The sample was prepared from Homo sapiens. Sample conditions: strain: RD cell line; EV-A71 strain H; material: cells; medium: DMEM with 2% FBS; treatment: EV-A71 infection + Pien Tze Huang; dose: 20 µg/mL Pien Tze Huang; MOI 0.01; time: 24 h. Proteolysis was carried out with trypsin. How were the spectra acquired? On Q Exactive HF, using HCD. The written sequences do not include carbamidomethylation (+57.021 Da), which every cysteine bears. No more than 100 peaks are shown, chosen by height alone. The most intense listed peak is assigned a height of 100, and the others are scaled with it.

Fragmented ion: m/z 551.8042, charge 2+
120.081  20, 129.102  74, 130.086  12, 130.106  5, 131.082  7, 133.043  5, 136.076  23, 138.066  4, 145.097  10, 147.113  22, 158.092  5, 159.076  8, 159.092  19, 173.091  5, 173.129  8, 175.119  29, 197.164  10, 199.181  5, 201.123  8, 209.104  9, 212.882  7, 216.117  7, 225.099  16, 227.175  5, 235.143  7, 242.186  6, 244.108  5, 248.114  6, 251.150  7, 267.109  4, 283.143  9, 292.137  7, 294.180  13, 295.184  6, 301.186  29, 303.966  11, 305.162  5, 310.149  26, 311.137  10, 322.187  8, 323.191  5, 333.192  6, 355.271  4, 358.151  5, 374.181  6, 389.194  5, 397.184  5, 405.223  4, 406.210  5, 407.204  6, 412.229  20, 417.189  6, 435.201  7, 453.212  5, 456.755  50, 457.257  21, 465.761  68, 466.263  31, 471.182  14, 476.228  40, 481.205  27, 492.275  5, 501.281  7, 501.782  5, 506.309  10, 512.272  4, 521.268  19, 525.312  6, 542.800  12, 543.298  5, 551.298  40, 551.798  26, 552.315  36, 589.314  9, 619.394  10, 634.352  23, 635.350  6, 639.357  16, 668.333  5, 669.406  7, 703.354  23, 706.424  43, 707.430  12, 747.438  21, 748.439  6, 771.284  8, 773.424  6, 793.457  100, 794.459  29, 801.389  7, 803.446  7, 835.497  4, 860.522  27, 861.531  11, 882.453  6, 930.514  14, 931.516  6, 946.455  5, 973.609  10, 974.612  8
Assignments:
F immonium 120.081
a2 145.097
y1-NH3 158.092
b2 173.091
y1 175.119
b3-H2O 292.137
y2-NH3 305.162
b3 310.149
y2 322.187
b4 397.184
y8-H2O++ 456.755
y8-H2O++ isotope 457.257
y8++ 465.761
y8++ isotope 466.263
y9-H2O++ 492.275
y9++ 501.281
y9++ isotope 501.782
y4 506.309
precursor-H2O++ 542.800
precursor-H2O++ isotope 543.298
y5 619.394
b7 668.333
y6 706.424
y6 isotope 707.430
y7 793.457
y7 isotope 794.459
y8 930.514
y8 isotope 931.516
Proposed sequence: TAHSSLALFR
Est. probability: 99%
Competing matches: none found
Modified residues: none
Theoretical neutral mass: 1101.5931 Da
Mass error: +0.7 ppm
Taxon: Homo sapiens
Neutral mass: 1101.594 Da
Residues whose order the peaks leave open: none